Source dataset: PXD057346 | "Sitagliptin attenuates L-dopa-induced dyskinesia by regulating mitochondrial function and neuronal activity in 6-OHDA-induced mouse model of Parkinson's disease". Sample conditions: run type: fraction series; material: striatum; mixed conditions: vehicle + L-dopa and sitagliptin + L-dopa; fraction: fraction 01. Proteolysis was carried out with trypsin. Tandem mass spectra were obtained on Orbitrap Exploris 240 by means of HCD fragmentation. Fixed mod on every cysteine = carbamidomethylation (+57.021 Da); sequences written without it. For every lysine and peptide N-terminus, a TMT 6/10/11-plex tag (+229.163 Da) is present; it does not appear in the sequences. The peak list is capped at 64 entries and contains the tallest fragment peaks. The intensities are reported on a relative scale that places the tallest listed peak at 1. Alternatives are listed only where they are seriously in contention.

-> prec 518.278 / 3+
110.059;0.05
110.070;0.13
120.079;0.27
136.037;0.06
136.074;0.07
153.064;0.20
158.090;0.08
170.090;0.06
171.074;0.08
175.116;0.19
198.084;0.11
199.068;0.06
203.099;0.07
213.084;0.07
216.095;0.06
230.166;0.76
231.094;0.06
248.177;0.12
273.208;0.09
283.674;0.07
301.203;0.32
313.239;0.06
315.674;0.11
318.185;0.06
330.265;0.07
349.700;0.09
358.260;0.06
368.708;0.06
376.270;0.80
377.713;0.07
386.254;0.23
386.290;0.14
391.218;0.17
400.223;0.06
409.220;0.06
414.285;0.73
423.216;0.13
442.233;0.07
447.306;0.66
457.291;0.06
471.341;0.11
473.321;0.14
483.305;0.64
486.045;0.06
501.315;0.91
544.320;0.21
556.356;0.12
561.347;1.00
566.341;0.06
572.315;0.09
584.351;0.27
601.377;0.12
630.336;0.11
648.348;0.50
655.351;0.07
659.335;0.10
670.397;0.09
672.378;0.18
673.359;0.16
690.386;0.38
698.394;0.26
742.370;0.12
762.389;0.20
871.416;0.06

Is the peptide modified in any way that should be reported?
Yes, the peptide bears oxidation on M4.

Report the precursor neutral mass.
1551.812 Da, calculated as (m/z − 1.00728) × 3.

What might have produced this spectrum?
ALSM[Oxidation]NTENAK (confidence 0.99)

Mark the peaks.
561.35 y3, 501.32 b3, 376.27 y1, 230.17 intact tag, 414.29 b2, 447.31 y2, 483.31 b3-H2O, 648.35 b4, 690.39 y4, 301.20 b1, 584.35 b4-CH4SO, 698.39 b5-CH4SO, 544.32 y3-NH3, 762.39 b5, 672.38 y4-H2O, 673.36 y4-NH3, 386.29 a2, 473.32 a3, 630.34 b4-H2O, 198.08 int. NT-H2O, 273.21 a1, 203.10 int. TE-CO, 213.08 int. TE-H2O, 216.10 int. NT, 358.26 y1-H2O, 231.09 int. TE

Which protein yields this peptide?
Sodium bicarbonate cotransporter 3 (Slc4a7, Q8BTY2), residues 992 to 1001.

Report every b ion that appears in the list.
b1, b2, b3, b4 and b5.

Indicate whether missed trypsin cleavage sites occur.
None present.

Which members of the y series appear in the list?
y1, y2, y3 and y4.